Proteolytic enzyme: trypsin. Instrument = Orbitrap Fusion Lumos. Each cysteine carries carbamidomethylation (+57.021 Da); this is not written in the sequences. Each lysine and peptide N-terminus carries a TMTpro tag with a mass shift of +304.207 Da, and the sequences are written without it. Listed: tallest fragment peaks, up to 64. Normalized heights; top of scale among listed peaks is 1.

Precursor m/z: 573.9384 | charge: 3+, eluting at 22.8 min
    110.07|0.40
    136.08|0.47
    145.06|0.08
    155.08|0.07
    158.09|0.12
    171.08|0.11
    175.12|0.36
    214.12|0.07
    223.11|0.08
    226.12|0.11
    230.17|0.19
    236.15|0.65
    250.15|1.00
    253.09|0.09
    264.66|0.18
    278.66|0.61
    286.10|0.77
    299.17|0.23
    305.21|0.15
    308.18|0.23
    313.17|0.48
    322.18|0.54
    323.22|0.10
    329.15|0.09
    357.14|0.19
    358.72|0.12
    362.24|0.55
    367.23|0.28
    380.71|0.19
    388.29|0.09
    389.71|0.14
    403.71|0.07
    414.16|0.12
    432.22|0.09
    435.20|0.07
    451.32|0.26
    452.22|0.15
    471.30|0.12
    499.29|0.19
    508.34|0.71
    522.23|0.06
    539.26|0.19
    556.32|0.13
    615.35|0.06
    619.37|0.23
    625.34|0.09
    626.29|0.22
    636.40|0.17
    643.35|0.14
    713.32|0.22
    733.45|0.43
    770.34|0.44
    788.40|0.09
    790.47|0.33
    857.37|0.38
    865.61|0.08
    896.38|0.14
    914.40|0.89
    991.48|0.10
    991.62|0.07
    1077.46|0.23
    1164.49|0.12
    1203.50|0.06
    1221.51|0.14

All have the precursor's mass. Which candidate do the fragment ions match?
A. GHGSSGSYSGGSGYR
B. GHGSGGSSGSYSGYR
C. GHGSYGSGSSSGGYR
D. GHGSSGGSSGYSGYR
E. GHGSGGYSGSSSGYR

GHGSYGSGSSSGGYR, choice C. Matching b and y ions: 12 for A, 11 for B, 20 for C, 11 for D and 12 for E.

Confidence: high
Ion assignments: 110.07 immonium H, 136.08 immonium Y, 145.06 internal GS, 158.09 y1-NH3, 175.12 y1, 250.15 b2 2+, 278.66 b3 2+, 305.21 cleaved tag, 313.17 b4-H2O 2+, 322.18 b4 2+, 362.24 b1, 403.71 b5 2+, 432.22 b6 2+, 435.20 y4-NH3, 452.22 y4, 471.30 a2, 499.29 b2, 522.23 y5-NH3, 539.26 y5, 556.32 b3, 615.35 a4, 625.34 b4-H2O, 626.29 y6, 643.35 b4, 713.32 y7, 770.34 y8, 788.40 b5-H2O, 857.37 y9, 896.38 y10-H2O, 914.40 y10, 1077.46 y11, 1164.49 y12, 1203.50 y13-H2O, 1221.51 y13